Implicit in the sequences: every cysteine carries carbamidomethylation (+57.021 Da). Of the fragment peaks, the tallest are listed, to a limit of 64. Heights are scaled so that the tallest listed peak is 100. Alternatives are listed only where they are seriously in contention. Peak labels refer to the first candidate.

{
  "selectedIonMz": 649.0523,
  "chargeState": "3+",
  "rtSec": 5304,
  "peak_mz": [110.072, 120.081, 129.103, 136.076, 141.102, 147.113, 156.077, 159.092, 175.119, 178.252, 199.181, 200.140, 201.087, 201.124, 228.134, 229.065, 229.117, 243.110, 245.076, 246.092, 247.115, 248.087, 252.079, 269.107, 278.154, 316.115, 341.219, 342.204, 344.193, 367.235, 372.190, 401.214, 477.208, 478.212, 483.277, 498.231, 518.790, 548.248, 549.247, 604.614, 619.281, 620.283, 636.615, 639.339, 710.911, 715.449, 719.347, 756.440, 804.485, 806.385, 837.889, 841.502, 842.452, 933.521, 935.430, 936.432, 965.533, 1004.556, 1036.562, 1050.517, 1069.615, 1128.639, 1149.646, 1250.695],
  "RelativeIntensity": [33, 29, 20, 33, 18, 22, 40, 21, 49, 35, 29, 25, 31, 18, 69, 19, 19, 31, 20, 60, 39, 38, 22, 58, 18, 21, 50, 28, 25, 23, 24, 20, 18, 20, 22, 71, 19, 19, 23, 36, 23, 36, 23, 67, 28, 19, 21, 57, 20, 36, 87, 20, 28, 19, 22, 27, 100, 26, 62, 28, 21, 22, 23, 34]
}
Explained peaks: {"y(1) +R": 175.119, "y(8)": 965.533, "y(8)^2": 483.277, "y(9) +A": 1036.562, "y(9)^2": 518.790, "y(10) +I": 1149.646, "y(11) +T": 1250.695, "y(12)^2 +K(+42.01)": 710.911, "b(2) +IN": 228.134, "b(3) +L": 341.219, "a(2)": 200.140, "Imm-H": 110.072, "Imm-W": 159.092}
Suggested sequence: INLAIK(+42.01)TIAPSHGIIWR, high, 90%
Modified residues: acetylation on K6
Formula: C91H149N25O22
Backbone bonds with an ion: 8 of 16
Protein: Nitric oxide reductase (fprA, Q9FDN7)
Location: 217-233
Measured neutral mass: 1944.135 Da
Stretches of unproven order: I1-N2, A4-I5, P10-W16

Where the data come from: Sample organism: Moorella thermoacetica ATCC 39073. Cleavage enzyme: trypsin. Peptides were fragmented with HCD and the spectra were recorded on Orbitrap Fusion Lumos.